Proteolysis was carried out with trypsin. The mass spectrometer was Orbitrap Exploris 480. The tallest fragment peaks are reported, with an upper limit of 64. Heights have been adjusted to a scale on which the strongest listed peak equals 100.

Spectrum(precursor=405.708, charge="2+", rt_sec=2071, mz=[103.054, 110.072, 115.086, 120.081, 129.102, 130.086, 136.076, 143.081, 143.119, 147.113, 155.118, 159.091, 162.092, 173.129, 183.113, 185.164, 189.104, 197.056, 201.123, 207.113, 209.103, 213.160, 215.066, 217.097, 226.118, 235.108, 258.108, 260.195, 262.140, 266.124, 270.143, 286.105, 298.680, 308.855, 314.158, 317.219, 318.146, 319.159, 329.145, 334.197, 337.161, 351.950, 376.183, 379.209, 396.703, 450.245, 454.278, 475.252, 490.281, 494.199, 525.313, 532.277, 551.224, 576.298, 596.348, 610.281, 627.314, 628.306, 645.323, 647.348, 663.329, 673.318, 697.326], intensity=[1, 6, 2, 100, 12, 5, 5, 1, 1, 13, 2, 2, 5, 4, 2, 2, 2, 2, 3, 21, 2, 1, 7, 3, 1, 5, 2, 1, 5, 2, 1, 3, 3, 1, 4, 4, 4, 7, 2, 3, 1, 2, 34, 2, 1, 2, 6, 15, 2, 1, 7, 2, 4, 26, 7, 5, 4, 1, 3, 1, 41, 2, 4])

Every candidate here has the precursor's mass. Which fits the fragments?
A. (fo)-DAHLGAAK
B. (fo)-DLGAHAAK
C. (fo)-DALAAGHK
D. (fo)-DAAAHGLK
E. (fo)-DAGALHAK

Answer: D ((fo)-DAAAHGLK).

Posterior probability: 85%
Annotation:
110.072  imm(H)
129.102  y1-H2O
130.086  y1-NH3
147.113  y1
197.056  b2-H2O
215.066  b2
258.108  a3
260.195  y2
286.105  b3
298.680  y6 2+
317.219  y3
334.197  y7 2+
396.703  prec-H2O 2+
454.278  y4
494.199  b5
525.313  y5
551.224  b6
596.348  y6